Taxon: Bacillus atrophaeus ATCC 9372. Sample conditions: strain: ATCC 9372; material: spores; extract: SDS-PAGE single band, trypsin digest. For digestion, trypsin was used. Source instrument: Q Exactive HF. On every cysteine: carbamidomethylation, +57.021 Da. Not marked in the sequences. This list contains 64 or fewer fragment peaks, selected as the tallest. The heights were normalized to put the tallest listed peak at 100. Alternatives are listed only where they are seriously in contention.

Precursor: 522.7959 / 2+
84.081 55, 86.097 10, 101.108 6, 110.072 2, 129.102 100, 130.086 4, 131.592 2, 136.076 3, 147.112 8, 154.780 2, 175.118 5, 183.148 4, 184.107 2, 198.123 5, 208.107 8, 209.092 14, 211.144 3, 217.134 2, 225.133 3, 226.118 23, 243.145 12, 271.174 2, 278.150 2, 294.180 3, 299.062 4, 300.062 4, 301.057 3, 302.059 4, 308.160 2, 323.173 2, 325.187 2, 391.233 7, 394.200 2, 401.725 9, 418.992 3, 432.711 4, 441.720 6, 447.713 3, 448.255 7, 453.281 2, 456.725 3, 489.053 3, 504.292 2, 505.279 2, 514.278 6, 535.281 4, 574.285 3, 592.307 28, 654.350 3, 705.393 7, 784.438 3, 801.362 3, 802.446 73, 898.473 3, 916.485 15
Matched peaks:
129.102 → y1-H2O
802.446 → y8
84.081 → K-NH3 immonium
592.307 → y6
226.118 → b2-NH3
916.485 → y9
243.145 → b2
86.097 → L/I immonium
401.725 → y8++
147.112 → y1
448.255 → y4
705.393 → y7
391.233 → y3
101.108 → a1
514.278 → p-NH3++
535.281 → y5
183.148 → internal PI-CO
130.086 → y1-NH3
654.350 → b7
225.133 → b2-H2O
211.144 → internal PI
784.438 → y8-H2O
898.473 → b9
294.180 → y2
323.173 → b3-NH3
325.187 → internal NPI
453.281 → b4
First choice: KNPIGSGPFK
Confidence: 0.99
Formula: C48H77N13O13
Error: +0.8 ppm
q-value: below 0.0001
From protein: AppA (BATR1942_03325, A0ABM5LVI0)
Position in protein: 202-211
Observed mass: 1043.577 Da